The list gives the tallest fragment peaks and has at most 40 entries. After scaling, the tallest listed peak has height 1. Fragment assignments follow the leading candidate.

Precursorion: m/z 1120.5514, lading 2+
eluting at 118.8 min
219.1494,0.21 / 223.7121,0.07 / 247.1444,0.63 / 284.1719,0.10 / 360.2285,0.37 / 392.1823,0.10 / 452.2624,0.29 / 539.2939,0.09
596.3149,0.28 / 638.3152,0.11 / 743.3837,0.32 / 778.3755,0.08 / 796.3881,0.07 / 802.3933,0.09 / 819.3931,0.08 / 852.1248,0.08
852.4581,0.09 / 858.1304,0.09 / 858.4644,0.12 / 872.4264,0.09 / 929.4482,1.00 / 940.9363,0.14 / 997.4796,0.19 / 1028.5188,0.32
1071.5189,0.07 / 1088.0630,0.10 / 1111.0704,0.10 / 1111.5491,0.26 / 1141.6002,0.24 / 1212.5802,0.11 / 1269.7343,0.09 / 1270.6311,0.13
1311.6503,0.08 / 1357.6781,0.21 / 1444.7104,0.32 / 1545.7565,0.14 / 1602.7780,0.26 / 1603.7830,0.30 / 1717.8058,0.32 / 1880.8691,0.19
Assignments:
mz,ion
219.1494,a(2)
247.1444,b(2)
284.1719,y(2)
360.2285,b(3)
392.1823,internal LYD
452.2624,y(4)
539.2939,y(5)
596.3149,y(6)
638.3152,b(5)
743.3837,y(7)
778.3755,b(7)-H2O
796.3881,b(7)
872.4264,y(8)
929.4482,y(9)
940.9363,y(18)++
997.4796,y(19)++
1028.5188,y(10)
1111.5491,precursor-H2O++
1141.6002,y(11)
1212.5802,b(11)
1311.6503,b(12)
1357.6781,y(13)
1444.7104,y(14)
1545.7565,y(15)
1602.7780,y(16)
1603.7830,y(16) M+1
1717.8058,y(17)
1880.8691,y(18)
Best hit: VFLYDGTSSELVGEFGSPAHK
P(correct): 99%
Calculated monoisotopic mass: 2239.0797 Da
Cleavages seen: 16 of 20
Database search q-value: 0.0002
Order not fixed by the main ion series: V1-F2, S9-E10, P18-A19, H20-K21

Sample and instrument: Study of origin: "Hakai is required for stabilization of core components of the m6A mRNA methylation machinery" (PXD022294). organism=Drosophila melanogaster. Conditions of this sample: strain: S2R+; material: cells; silac mix: Hakai knockdown (heavy) vs lacZ control knockdown (light), forward. Protease for the digest: trypsin. Instrument: Q Exactive Plus (fragmentation by HCD).